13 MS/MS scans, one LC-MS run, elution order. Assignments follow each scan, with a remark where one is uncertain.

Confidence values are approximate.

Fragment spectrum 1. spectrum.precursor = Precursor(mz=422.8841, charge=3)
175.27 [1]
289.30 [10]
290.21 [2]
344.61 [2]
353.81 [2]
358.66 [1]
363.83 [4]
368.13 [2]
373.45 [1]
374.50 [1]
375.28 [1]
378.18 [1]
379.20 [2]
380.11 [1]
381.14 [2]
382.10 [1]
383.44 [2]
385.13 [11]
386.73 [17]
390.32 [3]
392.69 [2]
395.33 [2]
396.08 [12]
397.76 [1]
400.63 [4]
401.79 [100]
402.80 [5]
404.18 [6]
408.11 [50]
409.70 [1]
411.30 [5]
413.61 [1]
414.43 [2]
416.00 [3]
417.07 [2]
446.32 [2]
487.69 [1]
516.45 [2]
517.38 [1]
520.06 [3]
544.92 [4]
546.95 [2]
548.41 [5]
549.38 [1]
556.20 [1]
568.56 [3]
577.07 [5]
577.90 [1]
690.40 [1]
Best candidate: [Carbamidomethyl]-GGNM[Oxidation]KEVFRR [0.20] or GGNM[Oxidation]K[Carbamidomethyl]EVFRR [0.15] or GGNM[Oxidation]KE[Carbamidomethyl]VFRR [0.05] or none of these [0.60]
Peak assignments (best match):
289.30  y4^2
353.81  y5^2 +E
548.41  y8^2 +NM[Oxidation]K
385.13  y9^3 +G
395.33  b7^2

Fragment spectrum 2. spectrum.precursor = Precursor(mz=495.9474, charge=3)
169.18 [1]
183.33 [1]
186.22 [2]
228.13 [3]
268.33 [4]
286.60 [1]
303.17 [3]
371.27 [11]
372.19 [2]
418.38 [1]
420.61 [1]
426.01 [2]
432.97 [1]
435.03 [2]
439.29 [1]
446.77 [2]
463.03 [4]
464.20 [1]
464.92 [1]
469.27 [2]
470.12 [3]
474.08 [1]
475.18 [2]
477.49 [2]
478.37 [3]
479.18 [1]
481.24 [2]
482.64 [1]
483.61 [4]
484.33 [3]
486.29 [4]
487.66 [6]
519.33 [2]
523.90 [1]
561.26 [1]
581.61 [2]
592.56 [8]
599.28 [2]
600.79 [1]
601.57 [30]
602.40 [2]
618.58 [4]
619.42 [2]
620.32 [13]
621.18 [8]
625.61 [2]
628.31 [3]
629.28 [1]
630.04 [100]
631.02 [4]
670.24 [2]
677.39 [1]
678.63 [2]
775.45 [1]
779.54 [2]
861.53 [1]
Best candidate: VKPDK[Carbamidomethyl]SGVVTDGVK [0.60] or VKPD[Carbamidomethyl]KSGVVTDGVK [0.05] or none of these [0.35]
Peak assignments (best match):
303.17  y3 +GVK
630.04  y12^2
484.33  b9^2
592.56  b11^2 +TD

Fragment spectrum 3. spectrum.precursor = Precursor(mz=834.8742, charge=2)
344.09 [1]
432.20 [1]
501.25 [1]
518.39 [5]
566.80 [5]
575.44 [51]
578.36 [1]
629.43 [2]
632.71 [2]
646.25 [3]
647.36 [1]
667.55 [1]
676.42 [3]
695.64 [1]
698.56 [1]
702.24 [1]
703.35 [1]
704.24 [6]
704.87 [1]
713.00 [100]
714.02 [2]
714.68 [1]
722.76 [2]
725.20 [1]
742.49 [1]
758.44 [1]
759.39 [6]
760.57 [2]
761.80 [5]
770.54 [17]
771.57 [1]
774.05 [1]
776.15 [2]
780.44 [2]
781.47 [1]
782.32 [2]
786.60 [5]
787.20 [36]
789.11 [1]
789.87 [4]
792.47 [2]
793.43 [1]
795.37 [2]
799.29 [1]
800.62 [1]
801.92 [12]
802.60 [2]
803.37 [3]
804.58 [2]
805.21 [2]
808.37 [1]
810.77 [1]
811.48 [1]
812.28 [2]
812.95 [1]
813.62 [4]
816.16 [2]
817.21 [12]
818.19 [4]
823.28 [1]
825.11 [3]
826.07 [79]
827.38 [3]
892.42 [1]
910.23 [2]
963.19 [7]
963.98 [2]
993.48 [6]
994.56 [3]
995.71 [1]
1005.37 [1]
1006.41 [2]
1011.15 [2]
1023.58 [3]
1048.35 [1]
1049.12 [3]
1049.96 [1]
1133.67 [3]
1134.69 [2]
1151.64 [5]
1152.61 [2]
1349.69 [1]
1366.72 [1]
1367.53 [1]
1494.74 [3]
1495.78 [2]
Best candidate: EDC[Carbamidomethyl]DRYALQSQQR [0.90]
Matched intensity: 62% | Order not fixed by the main ion series: C3-D4, Y6-A7, S10-Q12
Peak assignments:
518.39  y4
646.25  y5 +Q
759.39  y6 +L
993.48  y8 +YA
575.44  y9^2 +R
713.00  y11^2 +C[Carbamidomethyl]D
770.54  y12^2 +D
676.42  b5
1023.58  b8 +YAL
1151.64  b9 +Q
1494.74  b12 +SQQ
1006.41  b8-17
1133.67  b9-18
826.07  precursor-18^2
647.36  y5 13C
760.57  y6 13C
994.56  y8 13C
1134.69  b9-18 13C
1152.61  b9 13C
1495.78  b12 13C

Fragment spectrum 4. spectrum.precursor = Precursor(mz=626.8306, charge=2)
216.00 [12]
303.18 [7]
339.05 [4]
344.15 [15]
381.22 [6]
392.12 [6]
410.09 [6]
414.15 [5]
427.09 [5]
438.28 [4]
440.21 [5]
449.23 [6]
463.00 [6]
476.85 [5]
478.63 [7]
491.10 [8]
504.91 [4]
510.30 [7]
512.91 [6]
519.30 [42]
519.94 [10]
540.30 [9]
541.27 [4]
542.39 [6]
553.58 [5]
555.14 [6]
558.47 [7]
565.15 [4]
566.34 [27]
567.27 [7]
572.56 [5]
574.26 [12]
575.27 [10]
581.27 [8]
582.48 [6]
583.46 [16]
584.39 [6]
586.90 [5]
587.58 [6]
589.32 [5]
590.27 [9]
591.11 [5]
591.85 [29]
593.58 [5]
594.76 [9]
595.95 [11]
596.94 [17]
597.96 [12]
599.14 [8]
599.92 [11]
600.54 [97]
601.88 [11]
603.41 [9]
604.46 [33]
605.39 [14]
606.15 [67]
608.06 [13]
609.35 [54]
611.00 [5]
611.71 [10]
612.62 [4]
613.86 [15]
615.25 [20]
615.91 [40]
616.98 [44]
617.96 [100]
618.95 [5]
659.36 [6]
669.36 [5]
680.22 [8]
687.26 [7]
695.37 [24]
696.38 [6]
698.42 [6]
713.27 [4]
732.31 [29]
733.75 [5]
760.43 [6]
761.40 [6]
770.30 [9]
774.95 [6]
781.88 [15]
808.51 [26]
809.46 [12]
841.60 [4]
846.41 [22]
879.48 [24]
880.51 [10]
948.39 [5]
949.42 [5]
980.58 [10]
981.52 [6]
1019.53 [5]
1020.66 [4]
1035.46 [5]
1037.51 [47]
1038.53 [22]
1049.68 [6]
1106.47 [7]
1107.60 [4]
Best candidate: SQGTALEK[Carbamidomethyl]YAK [0.70] or none of these [0.30]
Peak assignments:
381.22  y3 +YAK
566.34  y4 +K[Carbamidomethyl]
695.37  y5 +E
808.51  y6 +L
879.48  y7 +A
980.58  y8 +T
1037.51  y9 +G
519.30  y9^2
583.46  y10^2 +Q
216.00  b2 +SQ
687.26  b7
1035.46  b9 +K[Carbamidomethyl]Y
1106.47  b10 +A
1019.53  y9-18
540.30  b6-18
669.36  b7-18
659.36  a7
617.96  precursor-18^2
567.27  y4 13C
696.38  y5 13C
809.46  y6 13C
880.51  y7 13C
981.52  y8 13C
1038.53  y9 13C
1107.60  b10 13C

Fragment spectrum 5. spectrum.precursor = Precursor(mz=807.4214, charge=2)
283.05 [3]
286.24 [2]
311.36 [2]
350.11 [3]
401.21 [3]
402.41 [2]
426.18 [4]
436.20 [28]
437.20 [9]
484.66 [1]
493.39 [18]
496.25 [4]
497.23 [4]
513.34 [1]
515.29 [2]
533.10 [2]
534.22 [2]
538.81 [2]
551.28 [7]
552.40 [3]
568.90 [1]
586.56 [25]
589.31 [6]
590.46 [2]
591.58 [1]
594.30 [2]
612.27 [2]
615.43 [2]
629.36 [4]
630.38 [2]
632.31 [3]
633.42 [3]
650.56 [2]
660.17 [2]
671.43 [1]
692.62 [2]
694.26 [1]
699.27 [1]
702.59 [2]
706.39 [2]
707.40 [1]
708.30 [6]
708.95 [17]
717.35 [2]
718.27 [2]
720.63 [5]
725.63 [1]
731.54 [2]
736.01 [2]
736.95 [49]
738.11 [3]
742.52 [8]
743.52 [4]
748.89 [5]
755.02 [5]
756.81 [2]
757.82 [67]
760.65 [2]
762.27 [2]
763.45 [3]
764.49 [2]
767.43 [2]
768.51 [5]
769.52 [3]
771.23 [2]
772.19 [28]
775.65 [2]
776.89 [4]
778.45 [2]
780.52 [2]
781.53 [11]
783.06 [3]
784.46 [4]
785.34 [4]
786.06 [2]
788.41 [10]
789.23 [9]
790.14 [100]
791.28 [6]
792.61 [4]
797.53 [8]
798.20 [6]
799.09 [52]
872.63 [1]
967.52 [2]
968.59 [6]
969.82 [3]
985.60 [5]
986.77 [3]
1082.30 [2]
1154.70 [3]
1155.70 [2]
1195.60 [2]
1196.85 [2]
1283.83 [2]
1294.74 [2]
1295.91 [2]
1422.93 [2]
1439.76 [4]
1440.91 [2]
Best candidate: [Carbamidomethyl]-QQEGESRLNLVQR [0.50] or QQE[Carbamidomethyl]GESRLNLVQR [0.10] or none of these [0.40]
Peak assignments (best match):
742.52  y6
586.56  y10^2
1439.76  b12
1154.70  y10-17
426.18  b3-17
612.27  b5-17
1195.60  b10-17
493.39  y8^2 or b8^2
743.52  y6 13C
1155.70  y10-17 13C
1440.91  b12 13C

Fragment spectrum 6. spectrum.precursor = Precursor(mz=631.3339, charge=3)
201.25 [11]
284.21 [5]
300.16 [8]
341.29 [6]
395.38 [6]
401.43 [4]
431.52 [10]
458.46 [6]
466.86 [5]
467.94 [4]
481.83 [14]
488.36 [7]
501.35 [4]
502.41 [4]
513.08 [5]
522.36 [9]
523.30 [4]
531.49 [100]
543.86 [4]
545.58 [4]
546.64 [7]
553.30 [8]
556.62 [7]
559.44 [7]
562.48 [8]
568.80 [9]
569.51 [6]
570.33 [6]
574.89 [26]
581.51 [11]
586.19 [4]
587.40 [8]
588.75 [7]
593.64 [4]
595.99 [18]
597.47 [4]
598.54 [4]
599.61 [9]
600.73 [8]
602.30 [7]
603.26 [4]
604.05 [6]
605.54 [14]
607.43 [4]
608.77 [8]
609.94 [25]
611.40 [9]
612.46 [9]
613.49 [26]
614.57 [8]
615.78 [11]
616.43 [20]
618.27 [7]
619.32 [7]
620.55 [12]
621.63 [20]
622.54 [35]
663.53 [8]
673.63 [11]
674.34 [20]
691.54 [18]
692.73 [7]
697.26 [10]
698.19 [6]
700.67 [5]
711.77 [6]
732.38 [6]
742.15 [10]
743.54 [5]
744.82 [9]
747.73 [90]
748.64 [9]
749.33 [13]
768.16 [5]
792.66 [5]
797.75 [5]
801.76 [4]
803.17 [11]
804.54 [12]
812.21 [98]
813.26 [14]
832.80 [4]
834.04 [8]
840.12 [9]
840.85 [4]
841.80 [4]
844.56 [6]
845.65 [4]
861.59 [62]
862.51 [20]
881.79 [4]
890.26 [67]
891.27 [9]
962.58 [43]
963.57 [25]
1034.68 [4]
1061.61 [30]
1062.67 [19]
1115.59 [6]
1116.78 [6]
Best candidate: LGVEFDE[Carbamidomethyl]ITADDRKVK [0.20] or LGVEFDEITADDRK[Carbamidomethyl]VK [0.10] or none of these [0.70]
Peak assignments (best match):
466.86  y8^2
616.43  y10^2 +E[Carbamidomethyl]I
674.34  y11^2 +D
747.73  y12^2 +F
812.21  y13^2 +E
861.59  y14^2 +V
574.89  y14^3
890.26  y15^2 +G
1061.61  b9
531.49  b9^2
522.36  b9-18^2
1062.67  b9 13C

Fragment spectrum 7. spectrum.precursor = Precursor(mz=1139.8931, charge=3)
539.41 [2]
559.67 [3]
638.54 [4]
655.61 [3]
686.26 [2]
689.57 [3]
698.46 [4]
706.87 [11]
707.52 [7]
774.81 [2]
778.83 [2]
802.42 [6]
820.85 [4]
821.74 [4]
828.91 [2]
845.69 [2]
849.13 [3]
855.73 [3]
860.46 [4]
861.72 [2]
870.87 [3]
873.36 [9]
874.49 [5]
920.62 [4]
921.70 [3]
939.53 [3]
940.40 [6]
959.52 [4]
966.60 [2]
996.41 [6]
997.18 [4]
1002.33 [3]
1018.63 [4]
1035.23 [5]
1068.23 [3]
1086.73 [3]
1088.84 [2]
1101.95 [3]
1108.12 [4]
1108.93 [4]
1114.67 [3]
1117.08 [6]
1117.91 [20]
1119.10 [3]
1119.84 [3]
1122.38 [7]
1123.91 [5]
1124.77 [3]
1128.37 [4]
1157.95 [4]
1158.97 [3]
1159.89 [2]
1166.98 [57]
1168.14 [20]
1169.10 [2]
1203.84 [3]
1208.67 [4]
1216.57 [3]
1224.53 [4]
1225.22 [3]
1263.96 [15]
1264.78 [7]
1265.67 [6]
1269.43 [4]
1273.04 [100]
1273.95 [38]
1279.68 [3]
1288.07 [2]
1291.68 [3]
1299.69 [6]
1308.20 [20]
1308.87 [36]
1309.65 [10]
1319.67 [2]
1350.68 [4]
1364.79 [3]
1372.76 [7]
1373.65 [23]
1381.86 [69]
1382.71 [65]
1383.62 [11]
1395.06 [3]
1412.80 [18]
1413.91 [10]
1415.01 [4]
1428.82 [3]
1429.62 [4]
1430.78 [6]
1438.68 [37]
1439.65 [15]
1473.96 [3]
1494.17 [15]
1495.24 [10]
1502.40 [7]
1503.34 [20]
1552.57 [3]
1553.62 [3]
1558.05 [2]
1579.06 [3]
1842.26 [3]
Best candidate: GGAEVQIFAPDVPQ[Deamidated]MHVIDHTKGEPSERESR [0.60] or GGAEVQIFAPDVPQMHVIDHTKGEPSERESR picked at isotope +1 [0.10] or none of these [0.30]
Peak assignments (best match):
860.46  y7
1412.80  y12
706.87  y12^2
1117.91  y19^2
1166.98  y20^2 +V
1273.04  y22^2 +PD
1308.87  y23^2 +A
1381.86  y24^2 +F
1438.68  y25^2 +I
802.42  b8
873.36  b9 +A
1279.68  b24^2
1373.65  y24-17^2 or y24-18^2
1494.17  y26-18^2 or y26-17^2
874.49  b9 13C
1413.91  y12 13C

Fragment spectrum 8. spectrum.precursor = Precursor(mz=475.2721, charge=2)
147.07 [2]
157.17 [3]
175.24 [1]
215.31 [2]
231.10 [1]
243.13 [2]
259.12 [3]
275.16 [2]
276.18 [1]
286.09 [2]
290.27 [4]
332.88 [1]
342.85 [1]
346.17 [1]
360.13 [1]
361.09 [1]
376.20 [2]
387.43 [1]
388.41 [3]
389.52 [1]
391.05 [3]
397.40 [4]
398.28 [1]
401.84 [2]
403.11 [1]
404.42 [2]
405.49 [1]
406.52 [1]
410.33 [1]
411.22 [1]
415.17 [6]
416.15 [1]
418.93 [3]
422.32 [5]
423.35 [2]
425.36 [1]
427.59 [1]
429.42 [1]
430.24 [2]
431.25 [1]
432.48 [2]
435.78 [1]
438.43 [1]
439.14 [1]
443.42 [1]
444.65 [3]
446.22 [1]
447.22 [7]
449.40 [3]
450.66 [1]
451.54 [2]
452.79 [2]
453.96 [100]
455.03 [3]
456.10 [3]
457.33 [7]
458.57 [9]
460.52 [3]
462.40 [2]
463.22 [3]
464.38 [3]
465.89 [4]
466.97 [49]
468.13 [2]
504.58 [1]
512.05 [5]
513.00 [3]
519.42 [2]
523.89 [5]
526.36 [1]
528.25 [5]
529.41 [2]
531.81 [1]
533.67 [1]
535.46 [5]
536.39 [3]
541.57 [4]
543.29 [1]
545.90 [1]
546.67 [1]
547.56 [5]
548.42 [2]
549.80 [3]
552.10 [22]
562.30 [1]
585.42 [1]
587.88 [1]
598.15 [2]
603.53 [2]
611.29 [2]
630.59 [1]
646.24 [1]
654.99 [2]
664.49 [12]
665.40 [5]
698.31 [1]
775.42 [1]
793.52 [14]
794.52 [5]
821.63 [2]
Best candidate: [Carbamidomethyl]-VEEFKLK [0.85] or none of these [0.15]
Matched intensity: 13% | Order not fixed by the main ion series: K5-K7
Peak assignments:
388.41  y3 +KLK
535.46  y4 +F
664.49  y5 +E
793.52  y6 +E
157.17  b1 +[Carbamidomethyl]-V
415.17  b3 +EE
389.52  y3 13C
416.15  b3 13C
665.40  y5 13C
794.52  y6 13C

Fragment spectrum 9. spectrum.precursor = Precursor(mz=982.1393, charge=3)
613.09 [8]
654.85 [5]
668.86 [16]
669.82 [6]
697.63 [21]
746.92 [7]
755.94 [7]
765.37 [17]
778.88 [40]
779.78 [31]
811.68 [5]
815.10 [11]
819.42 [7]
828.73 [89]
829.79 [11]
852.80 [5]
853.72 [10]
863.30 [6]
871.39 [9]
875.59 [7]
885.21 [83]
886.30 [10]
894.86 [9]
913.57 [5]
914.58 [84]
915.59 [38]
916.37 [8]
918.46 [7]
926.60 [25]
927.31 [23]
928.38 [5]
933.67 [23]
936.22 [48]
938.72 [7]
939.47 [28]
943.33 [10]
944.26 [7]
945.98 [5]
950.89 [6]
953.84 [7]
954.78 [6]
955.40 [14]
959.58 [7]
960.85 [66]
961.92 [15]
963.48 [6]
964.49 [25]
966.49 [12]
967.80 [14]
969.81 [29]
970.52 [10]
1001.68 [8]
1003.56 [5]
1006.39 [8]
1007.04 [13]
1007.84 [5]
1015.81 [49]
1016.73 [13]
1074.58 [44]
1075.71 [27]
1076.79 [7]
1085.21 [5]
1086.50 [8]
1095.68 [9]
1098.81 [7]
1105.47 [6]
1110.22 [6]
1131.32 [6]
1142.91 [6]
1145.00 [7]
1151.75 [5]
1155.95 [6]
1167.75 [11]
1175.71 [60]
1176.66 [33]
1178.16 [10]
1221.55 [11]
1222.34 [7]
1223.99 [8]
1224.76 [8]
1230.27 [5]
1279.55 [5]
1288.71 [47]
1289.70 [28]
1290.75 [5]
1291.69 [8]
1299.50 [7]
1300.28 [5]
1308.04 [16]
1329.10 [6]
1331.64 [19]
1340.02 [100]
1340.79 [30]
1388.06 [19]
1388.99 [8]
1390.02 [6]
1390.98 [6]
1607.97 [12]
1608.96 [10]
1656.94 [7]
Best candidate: AGHPFM[Oxidation]WN[Deamidated]EHLGYVLTC[Carbamidomethyl]PSNLGTGLR [0.30] or AGHPFM[Oxidation]WNEHLGYVLTC[Carbamidomethyl]PSNLGTGLR picked at isotope +1 [0.25] or none of these [0.45]
Peak assignments (best match):
914.58  y9
1074.58  y10 +C[Carbamidomethyl]
1175.71  y11 +T
1288.71  y12 +L
1607.97  y15 +GYV
1340.02  y23^2
828.73  b14^2
885.21  b15^2 +L
936.22  b16^2 +T
1015.81  b17^2 +C[Carbamidomethyl]
1221.55  b21^2
815.10  b21^3
1329.10  b24^2 +GTG
1007.04  b17-18^2
1291.69  y22^2 or b23-18^2
915.59  y9 13C
1075.71  y10 13C
1176.66  y11 13C
1289.70  y12 13C
1608.96  y15 13C

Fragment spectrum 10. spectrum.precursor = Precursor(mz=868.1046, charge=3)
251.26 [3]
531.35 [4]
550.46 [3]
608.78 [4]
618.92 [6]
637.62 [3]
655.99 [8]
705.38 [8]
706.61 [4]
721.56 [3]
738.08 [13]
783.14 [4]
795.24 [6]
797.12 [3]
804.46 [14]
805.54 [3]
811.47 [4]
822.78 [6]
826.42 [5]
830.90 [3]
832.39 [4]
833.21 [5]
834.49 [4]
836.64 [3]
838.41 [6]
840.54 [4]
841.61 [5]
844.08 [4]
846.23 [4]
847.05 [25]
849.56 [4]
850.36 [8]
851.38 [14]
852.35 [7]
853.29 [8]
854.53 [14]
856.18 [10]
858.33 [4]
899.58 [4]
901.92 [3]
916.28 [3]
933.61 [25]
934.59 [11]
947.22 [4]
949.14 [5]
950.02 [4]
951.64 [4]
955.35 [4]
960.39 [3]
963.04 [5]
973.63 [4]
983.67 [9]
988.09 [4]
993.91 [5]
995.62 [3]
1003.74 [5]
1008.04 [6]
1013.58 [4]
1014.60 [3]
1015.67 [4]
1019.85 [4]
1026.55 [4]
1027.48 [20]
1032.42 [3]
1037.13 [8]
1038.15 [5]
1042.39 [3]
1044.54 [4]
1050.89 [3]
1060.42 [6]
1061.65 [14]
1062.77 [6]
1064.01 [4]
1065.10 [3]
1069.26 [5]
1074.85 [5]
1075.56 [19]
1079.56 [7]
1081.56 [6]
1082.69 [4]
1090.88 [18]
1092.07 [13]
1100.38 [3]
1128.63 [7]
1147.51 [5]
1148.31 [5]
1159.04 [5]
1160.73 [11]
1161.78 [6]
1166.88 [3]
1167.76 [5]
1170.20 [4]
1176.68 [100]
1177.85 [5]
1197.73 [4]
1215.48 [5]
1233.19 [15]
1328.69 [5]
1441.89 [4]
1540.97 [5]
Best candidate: HLGLESTC[Carbamidomethyl]DDSIIVKEVC[Carbamidomethyl]TVVAR picked at isotope +1 [0.90]
Matched intensity: 23% | From protein: Hexokinase-2 (Hk2, O08528) | Order not fixed by the main ion series: H1-L2, G3-L4, S6-D9, C18-R23
Peak assignments:
705.38  y6
804.46  y7 +V
933.61  y8 +E
1061.65  y9 +K
1160.73  y10 +V
795.24  y14^2
1026.55  y18^2
1090.88  y19^2 +E
251.26  b2 +HL
550.46  b5 +GLE
1013.58  b9
1128.63  b10 +D
1215.48  b11 +S
1328.69  b12 +I
899.58  b16^2
949.14  b17^2 +V
805.54  y7 13C
934.59  y8 13C
1014.60  b9 13C
1062.77  y9 13C
1161.78  y10 13C

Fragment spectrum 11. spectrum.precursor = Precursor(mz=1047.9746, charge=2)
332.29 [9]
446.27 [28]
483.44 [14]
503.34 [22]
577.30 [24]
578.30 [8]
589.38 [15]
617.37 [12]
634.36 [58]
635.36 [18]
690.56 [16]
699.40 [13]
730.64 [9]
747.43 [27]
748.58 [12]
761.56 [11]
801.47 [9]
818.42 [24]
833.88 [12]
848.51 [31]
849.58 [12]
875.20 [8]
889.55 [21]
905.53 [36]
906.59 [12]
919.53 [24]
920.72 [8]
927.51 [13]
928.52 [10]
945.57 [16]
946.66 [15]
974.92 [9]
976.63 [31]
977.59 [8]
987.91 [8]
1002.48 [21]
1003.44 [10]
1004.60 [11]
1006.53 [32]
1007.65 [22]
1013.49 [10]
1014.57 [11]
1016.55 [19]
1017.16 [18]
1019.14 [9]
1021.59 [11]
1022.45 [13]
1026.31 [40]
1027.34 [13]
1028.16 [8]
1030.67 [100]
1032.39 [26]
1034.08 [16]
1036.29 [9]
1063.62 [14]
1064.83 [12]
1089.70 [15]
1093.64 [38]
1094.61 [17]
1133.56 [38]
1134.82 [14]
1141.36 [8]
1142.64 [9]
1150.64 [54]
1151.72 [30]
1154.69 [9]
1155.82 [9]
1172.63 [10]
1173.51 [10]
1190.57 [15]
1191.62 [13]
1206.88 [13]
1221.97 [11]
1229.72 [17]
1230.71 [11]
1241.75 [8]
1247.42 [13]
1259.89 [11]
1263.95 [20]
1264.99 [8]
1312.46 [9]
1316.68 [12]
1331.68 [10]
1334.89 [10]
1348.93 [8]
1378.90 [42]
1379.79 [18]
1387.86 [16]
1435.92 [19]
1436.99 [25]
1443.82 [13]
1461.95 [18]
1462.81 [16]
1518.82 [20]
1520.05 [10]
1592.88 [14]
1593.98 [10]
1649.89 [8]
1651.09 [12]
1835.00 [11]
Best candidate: ARDC[Carbamidomethyl]LTPMGM[Carbamidomethyl]TSENVAER [0.30] or ARDC[Carbamidomethyl]LTPM[Carbamidomethyl]GMTSENVAER [0.05] or none of these [0.65]
Peak assignments (best match):
905.53  y8
1093.64  y9 +M[Carbamidomethyl]
1150.64  y10 +G
1592.88  y14
503.34  b4
945.57  b8
1002.48  b9 +G
1190.57  b10 +M[Carbamidomethyl]
1133.56  y10-17
699.40  b6-18
927.51  b8-18
1172.63  b10-18
1378.90  y12 or b12
906.59  y8 13C
1003.44  b9 13C
1094.61  y9 13C
1151.72  y10 13C
1191.62  b10 13C
1593.98  y14 13C

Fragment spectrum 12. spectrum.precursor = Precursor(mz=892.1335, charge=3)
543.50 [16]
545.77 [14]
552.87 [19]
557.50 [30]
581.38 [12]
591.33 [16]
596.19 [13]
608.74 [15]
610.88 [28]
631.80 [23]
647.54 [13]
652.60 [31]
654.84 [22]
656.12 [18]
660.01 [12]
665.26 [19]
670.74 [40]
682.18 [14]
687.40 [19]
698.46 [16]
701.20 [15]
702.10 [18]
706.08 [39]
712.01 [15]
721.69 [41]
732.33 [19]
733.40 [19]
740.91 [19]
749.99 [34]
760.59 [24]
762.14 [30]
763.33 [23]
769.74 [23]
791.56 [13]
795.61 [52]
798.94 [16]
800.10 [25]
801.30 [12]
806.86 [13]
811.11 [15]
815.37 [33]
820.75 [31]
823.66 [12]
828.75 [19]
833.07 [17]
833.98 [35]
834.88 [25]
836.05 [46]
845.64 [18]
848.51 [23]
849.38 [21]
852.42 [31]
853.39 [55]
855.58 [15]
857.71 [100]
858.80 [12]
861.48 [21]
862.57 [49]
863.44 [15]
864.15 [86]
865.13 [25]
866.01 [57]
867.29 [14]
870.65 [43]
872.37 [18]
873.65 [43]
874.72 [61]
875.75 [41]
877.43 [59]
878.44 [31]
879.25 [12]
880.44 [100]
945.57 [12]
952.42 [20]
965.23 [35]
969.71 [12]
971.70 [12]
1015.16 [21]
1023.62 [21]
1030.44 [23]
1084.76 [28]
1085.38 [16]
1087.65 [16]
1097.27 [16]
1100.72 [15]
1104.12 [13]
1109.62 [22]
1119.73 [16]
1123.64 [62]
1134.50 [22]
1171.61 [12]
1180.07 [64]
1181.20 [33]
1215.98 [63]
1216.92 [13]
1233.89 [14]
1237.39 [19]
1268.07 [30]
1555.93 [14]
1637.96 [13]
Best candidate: no reliable match

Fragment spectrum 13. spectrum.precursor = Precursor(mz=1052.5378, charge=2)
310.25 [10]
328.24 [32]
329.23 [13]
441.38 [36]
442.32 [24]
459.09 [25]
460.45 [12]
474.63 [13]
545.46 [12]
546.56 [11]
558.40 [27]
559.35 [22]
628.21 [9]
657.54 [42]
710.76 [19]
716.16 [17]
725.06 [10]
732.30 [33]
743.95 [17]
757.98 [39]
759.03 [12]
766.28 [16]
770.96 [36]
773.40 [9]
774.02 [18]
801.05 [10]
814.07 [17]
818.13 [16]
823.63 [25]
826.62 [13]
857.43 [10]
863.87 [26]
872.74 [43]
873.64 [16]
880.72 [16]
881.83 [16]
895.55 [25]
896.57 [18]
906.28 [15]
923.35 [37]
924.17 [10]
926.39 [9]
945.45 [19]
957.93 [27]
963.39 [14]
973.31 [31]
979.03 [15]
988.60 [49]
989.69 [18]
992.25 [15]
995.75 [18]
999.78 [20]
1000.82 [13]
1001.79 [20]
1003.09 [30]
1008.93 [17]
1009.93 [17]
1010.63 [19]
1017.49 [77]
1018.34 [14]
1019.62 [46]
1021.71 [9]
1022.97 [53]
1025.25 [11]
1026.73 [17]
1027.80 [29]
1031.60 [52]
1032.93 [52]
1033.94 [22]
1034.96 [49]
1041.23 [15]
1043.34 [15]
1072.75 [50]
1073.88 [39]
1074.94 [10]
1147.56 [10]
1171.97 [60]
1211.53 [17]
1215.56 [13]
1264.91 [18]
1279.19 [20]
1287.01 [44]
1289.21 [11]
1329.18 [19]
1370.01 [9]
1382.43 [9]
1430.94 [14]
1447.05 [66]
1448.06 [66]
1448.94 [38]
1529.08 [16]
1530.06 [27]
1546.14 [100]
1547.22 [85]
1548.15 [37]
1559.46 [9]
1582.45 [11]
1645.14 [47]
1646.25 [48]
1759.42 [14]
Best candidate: [Carbamyl]-SESLVVC[Carbamidomethyl]DVAEDLVEKLR [0.30] or none of these [0.70]
Peak assignments:
545.46  y4
757.98  y6 +LV
872.74  y7 +D
1001.79  y8 +E
1072.75  y9 +A
1171.97  y10 +V
1287.01  y11 +D
1447.05  y12 +C[Carbamidomethyl]
1546.14  y13 +V
1645.14  y14 +V
923.35  y16^2 +SL
460.45  b4
1032.93  b9
1529.08  y13-17
759.03  y6 13C
873.64  y7 13C
1033.94  b9 13C
1073.88  y9 13C
1448.06  y12 13C
1547.22  y13 13C
1646.25  y14 13C

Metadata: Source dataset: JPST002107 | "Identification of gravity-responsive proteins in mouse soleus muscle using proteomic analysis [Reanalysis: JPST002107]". Source species: Mus musculus. Proteolysis: trypsin. Peptides were fragmented with CID and the spectra were recorded on LTQ Orbitrap Elite. Expect fragment mass errors of up to 0.5 m/z.